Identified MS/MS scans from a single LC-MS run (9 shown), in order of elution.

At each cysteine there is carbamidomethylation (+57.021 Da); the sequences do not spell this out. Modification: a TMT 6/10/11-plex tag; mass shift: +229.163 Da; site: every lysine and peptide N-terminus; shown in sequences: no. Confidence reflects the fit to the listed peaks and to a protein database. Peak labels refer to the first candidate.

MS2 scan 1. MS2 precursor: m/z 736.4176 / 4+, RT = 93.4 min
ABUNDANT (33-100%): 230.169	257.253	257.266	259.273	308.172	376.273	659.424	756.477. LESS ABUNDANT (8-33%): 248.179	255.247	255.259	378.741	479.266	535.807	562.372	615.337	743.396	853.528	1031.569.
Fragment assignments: y1 +K = 376.273; y3 +SV = 562.372; y4 +P = 659.424; y5 +P = 756.477; y5++ = 378.741; y6 +P = 853.528; b3 +RND = 615.337; b3++ = 308.172; b4 +Q = 743.396; b6++ +IT = 479.266; b7++ +L = 535.807; tag ion = 230.169
Proposed peptide: RNDQITLTCTVKGGSPPPSVK
Est. probability: 0.90
Competing matches: none
Share of listed intensity explained: 58%
Cleavages seen: 9 of 20
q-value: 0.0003

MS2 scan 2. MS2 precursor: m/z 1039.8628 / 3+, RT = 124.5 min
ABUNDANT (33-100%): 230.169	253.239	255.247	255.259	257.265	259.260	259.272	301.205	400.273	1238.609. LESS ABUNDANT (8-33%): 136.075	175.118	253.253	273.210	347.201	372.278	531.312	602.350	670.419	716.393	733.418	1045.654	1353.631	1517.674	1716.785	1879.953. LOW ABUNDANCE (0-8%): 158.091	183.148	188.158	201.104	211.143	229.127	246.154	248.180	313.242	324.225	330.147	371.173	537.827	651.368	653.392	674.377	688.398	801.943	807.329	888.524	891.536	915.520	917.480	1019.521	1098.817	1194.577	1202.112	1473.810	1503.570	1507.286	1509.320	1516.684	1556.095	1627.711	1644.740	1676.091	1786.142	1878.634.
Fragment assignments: y1 +R = 175.118; y2 +A = 246.154; y3 +T = 347.201; y6 +PLI = 670.419; y8 +SC = 917.480; y11 +GYT = 1238.609; y12 +D = 1353.631; y13 +Y = 1516.684; y14 +Q = 1644.740; b1 +A = 301.205; b2 +V = 400.273; b3 +M = 531.312; b4 +A = 602.350; b5 +N = 716.393; b8++ +KPM = 651.368; b10 +TA = 1473.810; b13 +QYD = 1879.953; y1-NH3 = 158.091; y2-NH3 = 229.127; y6-NH3 = 653.392; y14-NH3 = 1627.711; a1 = 273.210; a2 = 372.278; a5 = 688.398; int(PLI) = 324.225; int(PMT) = 330.147; int(CPL) = 371.173; int(MANK) = 674.377; imm Y = 136.075; tag ion = 230.169
Proposed peptide: AVMANKPMTAQYDGYTSCPLITAR
Est. probability: 0.99
Competing matches: none
Share of listed intensity explained: 49%
Cleavages seen: 15 of 23
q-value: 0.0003

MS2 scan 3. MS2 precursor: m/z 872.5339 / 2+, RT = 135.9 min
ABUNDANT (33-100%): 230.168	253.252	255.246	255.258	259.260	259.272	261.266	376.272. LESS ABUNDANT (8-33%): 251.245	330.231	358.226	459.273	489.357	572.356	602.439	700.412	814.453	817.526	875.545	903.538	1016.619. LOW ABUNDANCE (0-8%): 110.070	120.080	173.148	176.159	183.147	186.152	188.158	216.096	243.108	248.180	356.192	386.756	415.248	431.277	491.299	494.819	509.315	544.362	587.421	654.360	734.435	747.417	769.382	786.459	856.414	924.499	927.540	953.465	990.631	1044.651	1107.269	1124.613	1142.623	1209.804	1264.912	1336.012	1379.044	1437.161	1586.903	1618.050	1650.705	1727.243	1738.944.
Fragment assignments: y1 +K = 376.272; y2 +I = 489.357; y3 +L = 602.439; y5 +SQ = 817.526; y7 +NI = 1044.651; b1 +Q = 358.226; b2 +T = 459.273; b3 +I = 572.356; b4 +Q = 700.412; b5 +N = 814.453; b6 +I = 927.540; b8 +SQ = 1142.623; b8-H2O = 1124.613; a1 = 330.231; a2 = 431.277; a3 = 544.362; a5 = 786.459; int(IQN) = 356.192; tag ion = 230.168
Proposed peptide: QTIQNISQLIK
Est. probability: 0.99
Competing matches: none
Share of listed intensity explained: 34%
Cleavages seen: 9 of 10
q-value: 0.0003
Probably mixed in: KQGMLPLTFANPSDYDK (3+, m/z 871.48): y2 = 491.299; y3 = 654.360; y4 = 769.382; y5 = 856.414; b4 = 903.538; y6 = 953.465; b5 = 1016.619

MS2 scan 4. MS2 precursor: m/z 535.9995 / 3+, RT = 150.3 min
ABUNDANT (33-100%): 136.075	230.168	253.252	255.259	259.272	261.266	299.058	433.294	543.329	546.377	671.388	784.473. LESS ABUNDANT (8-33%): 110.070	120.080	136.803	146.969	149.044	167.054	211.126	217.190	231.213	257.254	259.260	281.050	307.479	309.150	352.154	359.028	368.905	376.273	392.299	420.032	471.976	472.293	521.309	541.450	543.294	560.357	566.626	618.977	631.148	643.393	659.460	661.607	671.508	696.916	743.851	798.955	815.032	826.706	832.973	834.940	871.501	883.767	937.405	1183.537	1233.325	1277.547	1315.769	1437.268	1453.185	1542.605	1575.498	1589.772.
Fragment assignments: y1 +K = 376.273; y2 +G = 433.294; y3 +L = 546.377; y4 +L = 659.460; b2 +IE = 472.293; b3 +A = 543.329; b4 +Q = 671.388; b5 +I = 784.473; a4 = 643.393; imm Y = 136.075; tag ion = 230.168
Proposed peptide: IEAQIYLLGK
Est. probability: 0.99
Competing matches: none
Share of listed intensity explained: 34%
Cleavages seen: 8 of 9
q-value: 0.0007

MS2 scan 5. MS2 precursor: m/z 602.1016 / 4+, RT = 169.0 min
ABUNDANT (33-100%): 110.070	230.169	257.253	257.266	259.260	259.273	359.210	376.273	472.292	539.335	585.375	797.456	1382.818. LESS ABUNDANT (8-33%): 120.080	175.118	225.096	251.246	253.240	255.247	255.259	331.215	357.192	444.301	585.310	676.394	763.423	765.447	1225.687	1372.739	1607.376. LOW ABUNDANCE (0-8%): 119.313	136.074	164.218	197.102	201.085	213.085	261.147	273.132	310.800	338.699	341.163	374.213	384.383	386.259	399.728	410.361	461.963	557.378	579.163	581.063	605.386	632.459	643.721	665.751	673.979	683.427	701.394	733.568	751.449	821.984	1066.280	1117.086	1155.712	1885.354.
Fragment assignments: y1 +K = 376.273; y2 +Y = 539.335; y3 +H = 676.394; y3++ = 338.699; y4 +S = 763.423; b1 +E = 359.210; b2 +I = 472.292; b3 +L = 585.375; b5 +PD = 797.456; b8 +IKD = 1382.818; b9++ +F = 765.447; b10++ +L = 821.984; a1 = 331.215; a2 = 444.301; a3 = 557.378; int(SH-CO) = 197.102; int(PD) = 213.085; int(SH) = 225.096; int(PDIK) = 683.427; int(DIKD) = 701.394; imm H = 110.070; imm F = 120.080; imm Y = 136.074; tag ion = 230.169
Proposed peptide: EILPDIKDFLSHYK
Est. probability: 0.99
Competing matches: none
Share of listed intensity explained: 58%
Cleavages seen: 10 of 13
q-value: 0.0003

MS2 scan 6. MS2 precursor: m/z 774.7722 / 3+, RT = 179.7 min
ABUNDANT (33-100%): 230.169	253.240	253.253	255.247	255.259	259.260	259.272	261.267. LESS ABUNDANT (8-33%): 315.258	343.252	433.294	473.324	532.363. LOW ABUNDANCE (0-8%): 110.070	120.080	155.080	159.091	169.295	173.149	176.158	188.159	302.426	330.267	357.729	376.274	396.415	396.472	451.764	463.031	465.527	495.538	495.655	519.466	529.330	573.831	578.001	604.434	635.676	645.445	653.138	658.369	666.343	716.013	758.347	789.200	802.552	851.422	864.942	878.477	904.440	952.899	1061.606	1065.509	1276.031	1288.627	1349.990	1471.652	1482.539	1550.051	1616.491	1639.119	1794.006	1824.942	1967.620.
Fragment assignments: y1 +K = 376.274; y2 +G = 433.294; y3 +V = 532.363; y4 +L = 645.445; b1 +I = 343.252; b2 +W = 529.330; b3 +E = 658.369; b5 +DM = 904.440; a1 = 315.258; imm W = 159.091; tag ion = 230.169
Proposed peptide: IWEDMKDMGLLVGK
Est. probability: 0.90
Competing matches: none
Share of listed intensity explained: 25%
Cleavages seen: 8 of 13
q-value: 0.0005

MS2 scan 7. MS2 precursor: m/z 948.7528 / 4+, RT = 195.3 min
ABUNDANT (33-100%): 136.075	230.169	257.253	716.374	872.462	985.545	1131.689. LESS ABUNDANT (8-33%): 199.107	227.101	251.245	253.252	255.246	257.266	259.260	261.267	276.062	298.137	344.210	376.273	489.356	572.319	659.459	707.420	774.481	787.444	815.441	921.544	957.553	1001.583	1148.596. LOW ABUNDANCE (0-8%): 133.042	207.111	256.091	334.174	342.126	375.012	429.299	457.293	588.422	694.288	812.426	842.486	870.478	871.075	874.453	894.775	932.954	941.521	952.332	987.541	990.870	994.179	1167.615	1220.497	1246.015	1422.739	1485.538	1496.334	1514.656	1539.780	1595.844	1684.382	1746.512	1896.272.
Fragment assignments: y1 +K = 376.273; y2 +I = 489.356; y3 +V = 588.422; y4 +A = 659.459; y5 +D = 774.481; y6 +F = 921.544; y8 +PL = 1131.689; b1 +N = 344.210; b2 +L = 457.293; b3 +D = 572.319; b5 +SG = 716.374; b6 +V = 815.441; b7 +G = 872.462; b8 +L = 985.545; b9 +Y = 1148.596; a2 = 429.299; a6 = 787.444; a8 = 957.553; int(PE-CO) = 199.107; int(PE) = 227.101; int(CD) = 276.062; int(PEA) = 298.137; int(GLY) = 334.174; int(DPE) = 342.126; int(TTFK) = 707.420; imm C(cam) = 133.042; imm Y = 136.075; tag ion = 230.169
Proposed peptide: NLDSGVGLYACDPEAYTTFKPLFDAVIK
Est. probability: 0.99
Competing matches: none
Share of listed intensity explained: 65%
Cleavages seen: 15 of 27
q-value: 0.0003

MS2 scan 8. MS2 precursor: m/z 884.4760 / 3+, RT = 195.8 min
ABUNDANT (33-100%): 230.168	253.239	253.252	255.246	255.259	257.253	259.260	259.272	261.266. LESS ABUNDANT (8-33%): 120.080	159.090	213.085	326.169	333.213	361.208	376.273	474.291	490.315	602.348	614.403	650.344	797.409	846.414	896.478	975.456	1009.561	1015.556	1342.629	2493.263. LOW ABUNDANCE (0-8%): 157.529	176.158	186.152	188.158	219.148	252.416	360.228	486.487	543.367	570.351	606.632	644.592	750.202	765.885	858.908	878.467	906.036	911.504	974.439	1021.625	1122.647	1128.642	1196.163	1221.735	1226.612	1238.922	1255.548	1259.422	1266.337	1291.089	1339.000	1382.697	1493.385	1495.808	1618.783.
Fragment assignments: y1 +K = 376.273; y2 +N = 490.315; y3 +C = 650.344; y4 +F = 797.409; y5 +V = 896.478; y6 +L = 1009.561; y7 +L = 1122.647; b1 +M = 361.208; b2 +L = 474.291; b3 +Q = 602.348; b5 +ED = 846.414; b6 +E = 975.456; b13++ = 878.467; b9-NH3 = 1342.629; a1 = 333.213; int(LVF) = 360.228; imm F = 120.080; tag ion = 230.168
Proposed peptide: MLQEDELRDAVLLVFCNK
Est. probability: 0.99
Competing matches: none
Share of listed intensity explained: 31%
Cleavages seen: 12 of 17
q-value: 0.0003

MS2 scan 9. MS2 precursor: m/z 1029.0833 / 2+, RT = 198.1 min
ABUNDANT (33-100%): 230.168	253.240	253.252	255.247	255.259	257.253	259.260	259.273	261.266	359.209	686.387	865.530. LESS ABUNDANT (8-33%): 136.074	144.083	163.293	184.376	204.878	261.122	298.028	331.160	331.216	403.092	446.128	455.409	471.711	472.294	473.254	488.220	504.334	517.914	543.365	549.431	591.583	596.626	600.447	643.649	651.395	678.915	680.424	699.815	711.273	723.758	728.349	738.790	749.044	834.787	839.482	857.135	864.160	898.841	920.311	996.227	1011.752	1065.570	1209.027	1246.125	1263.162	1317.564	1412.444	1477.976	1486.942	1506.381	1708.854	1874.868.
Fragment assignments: y3 +AGK = 504.334; y4 +F = 651.395; y6 +LT = 865.530; b1 +E = 359.209; b2 +L = 472.294; b4 +VD = 686.387; a1 = 331.216; a3 = 543.365; imm Y = 136.074; tag ion = 230.168
Proposed peptide: ELVDPYFVLTFAGK
Est. probability: 0.90
Competing matches: none
Share of listed intensity explained: 25%
Cleavages seen: 6 of 13
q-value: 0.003

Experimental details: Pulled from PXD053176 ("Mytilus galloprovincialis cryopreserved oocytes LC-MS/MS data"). The biological material was derived from Mytilus galloprovincialis. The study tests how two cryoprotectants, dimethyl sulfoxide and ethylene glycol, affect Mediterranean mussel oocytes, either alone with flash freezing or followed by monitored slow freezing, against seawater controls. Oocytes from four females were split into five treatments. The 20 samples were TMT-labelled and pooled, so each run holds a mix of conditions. Sample details: material: oocytes; multiplexed conditions: seawater control, DMSO 1.5 M, ethylene glycol 1.5 M, each cryoprotectant with flash freezing or monitored slow freezing; fraction: 7. Proteolysis was carried out with trypsin. Tandem mass spectra were obtained on LTQ Orbitrap Elite.